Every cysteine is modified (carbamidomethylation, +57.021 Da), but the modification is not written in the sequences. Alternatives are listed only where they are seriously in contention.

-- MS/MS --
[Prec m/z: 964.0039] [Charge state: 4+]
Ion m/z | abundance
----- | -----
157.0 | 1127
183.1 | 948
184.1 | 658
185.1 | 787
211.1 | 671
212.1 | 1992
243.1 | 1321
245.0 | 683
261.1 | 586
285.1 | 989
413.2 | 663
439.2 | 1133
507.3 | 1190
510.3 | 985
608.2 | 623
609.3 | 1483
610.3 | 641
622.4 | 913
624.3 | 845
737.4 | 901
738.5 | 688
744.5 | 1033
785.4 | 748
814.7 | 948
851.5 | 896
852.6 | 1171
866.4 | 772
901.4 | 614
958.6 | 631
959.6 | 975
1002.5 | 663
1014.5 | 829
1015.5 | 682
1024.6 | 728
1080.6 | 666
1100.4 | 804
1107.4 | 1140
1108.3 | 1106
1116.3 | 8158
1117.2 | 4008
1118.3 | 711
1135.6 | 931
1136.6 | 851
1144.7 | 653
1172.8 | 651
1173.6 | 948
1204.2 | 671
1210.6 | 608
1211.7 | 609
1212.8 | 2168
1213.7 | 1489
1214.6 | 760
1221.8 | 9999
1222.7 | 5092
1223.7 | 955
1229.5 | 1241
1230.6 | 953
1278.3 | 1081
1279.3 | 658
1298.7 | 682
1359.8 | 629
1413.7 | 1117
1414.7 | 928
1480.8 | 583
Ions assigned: {"1221.8": "y21^2+", "1116.3": "y19^2+ or y9", "1229.5": "y10", "507.3": "y4", "852.6": "y22^3+", "157.0": "b2", "1413.7": "y12", "1278.3": "y22^2+", "744.5": "y19^3+", "285.1": "b3", "1230.6": "y10 isotope", "814.7": "y21^3+", "1135.6": "b11", "1414.7": "y12 isotope", "622.4": "y5", "737.4": "y6", "866.4": "y7", "1298.7": "b12", "1002.5": "y8", "1359.8": "y23^2+", "608.2": "b6"}
Assignment: GVQPLLDAVLEYLPNPSEVQNYAILNK[+8.0142]EDDSK[+8.0142]EK[+8.0142]
Estimated confidence: 0.99
Intensity explained: 44%; Bond coverage: 14 of 33; Protein: Elongation factor G, mitochondrial (GFM1, Q96RP9); Location: 305-338; Protein's organism: Homo sapiens; Observed mass: 3851.986 Da

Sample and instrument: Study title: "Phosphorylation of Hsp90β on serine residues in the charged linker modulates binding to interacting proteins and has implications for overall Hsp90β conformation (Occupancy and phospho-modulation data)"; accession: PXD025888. Species sampled: Homo sapiens. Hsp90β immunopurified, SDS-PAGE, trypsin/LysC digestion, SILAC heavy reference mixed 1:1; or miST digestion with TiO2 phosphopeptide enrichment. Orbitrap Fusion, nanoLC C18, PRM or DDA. Acquisition instrument: Orbitrap Fusion. MS2 resolution: low (0.5 m/z tolerance).